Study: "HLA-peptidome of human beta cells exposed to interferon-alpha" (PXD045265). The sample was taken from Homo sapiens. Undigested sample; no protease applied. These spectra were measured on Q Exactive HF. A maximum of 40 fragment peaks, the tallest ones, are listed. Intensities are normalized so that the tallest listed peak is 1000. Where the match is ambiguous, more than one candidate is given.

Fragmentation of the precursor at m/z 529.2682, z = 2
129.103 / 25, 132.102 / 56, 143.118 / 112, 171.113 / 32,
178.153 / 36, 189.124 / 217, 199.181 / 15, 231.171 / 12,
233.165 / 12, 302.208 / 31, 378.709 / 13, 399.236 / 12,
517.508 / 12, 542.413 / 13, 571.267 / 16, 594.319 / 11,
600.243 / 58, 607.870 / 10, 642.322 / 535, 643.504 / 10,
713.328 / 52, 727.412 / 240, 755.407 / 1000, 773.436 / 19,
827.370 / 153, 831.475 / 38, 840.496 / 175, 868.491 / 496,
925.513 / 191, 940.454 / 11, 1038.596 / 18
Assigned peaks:
m/z 231.171: y2+
m/z 600.243: b5+
m/z 713.328: b6+
m/z 827.370: b7+
m/z 940.454: b8+
Plausible peptides:
1. HEFADLNLV - 0.90
Monoisotopic mass: 1056.5240 Da
Matched intensity: 8%
Cleavages seen: 4 of 8
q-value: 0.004
Organism: Homo sapiens
Observed mass: 1056.522 Da
Residues whose order the peaks leave open: H1-D5